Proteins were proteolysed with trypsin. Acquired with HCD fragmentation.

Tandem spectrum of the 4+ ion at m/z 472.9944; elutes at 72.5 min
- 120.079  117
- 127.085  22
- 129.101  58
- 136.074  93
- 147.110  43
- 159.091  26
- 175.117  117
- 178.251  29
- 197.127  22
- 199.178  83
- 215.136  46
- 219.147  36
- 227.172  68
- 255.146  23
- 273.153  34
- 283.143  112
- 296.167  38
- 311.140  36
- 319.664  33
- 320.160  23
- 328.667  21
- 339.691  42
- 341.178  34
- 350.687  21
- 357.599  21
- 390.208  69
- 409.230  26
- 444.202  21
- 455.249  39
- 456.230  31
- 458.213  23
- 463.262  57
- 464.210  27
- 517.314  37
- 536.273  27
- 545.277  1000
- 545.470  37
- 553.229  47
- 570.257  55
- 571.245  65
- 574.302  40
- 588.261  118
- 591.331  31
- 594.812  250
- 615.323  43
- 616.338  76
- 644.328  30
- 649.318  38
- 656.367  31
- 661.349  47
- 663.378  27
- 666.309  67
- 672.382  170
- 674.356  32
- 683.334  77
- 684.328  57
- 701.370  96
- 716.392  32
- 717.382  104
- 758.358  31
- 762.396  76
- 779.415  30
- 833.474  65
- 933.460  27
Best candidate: EKDTNIVFYTSPYRR 0.99
Mods: none
Molecular formula: C85H129N23O26
Theoretical neutral mass: 1887.9479 Da
Share of listed intensity explained: 57%
Backbone bonds with an ion: 7 of 14
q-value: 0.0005
Neutral mass: 1887.948 Da
Order not fixed by the main ion series: E1-N5, F8-Y9, P12-R14
Peak assignments:
y1	175.117
y4	591.331
y4++	296.167
y5++	339.691
y6	779.415
y6++	390.208
y8++	545.277
y9++	594.812
b5	588.261
y4-NH3	574.302
y5-NH3	661.349
y6-NH3	762.396
y8-H2O++	536.273
b5-H2O	570.257
b5-NH3	571.245
b6-H2O	683.334
b6-NH3	684.328
internal FY-CO	283.143
internal FY	311.140
imm(F)	120.079
imm(Y)	136.074